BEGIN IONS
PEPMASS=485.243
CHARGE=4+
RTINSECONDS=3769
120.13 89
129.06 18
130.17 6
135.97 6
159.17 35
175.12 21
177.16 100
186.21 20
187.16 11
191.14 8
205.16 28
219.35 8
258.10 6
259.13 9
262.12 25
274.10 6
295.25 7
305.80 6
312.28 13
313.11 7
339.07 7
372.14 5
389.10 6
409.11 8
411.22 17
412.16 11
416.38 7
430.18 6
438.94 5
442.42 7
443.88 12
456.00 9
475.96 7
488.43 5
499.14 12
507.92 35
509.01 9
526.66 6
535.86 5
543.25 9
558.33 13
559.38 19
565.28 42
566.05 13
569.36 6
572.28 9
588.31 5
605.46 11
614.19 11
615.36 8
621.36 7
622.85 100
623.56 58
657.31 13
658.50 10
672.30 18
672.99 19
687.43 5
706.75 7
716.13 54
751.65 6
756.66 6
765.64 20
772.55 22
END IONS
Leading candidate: GFGFVSVN(deam)DGGKDVFVHR - very likely, 95%
Chemical formula: C88H128N24O26; Monoisotopic mass: 1936.9432 Da; Share of listed intensity explained: 57%; Cleavages seen: 14 of 17; Precursor neutral mass: 1936.943 Da
Peaks accounted for:
177.16: a2
622.85: y11 2+
120.13: imm(F)
716.13: y13 2+
565.28: y10 2+
507.92: y9 2+
205.16: b2
262.12: b3
772.55: y6
175.12: y1
765.64: y14 2+
672.30: y12 2+
411.22: y3
558.33: y4
657.31: y5
312.28: y2
409.11: b4
295.25: y2-NH3

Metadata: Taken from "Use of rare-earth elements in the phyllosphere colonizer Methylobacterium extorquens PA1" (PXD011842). Sample species: Methylorubrum extorquens PA1. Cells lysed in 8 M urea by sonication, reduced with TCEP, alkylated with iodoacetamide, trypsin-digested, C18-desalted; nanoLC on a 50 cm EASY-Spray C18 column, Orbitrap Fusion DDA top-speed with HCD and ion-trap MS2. Recorded for this sample: strain: PA1; material: bacterial cells. Digestion enzyme: trypsin. Instrument: Orbitrap Fusion, HCD. Expect fragment mass errors of up to 0.5 m/z.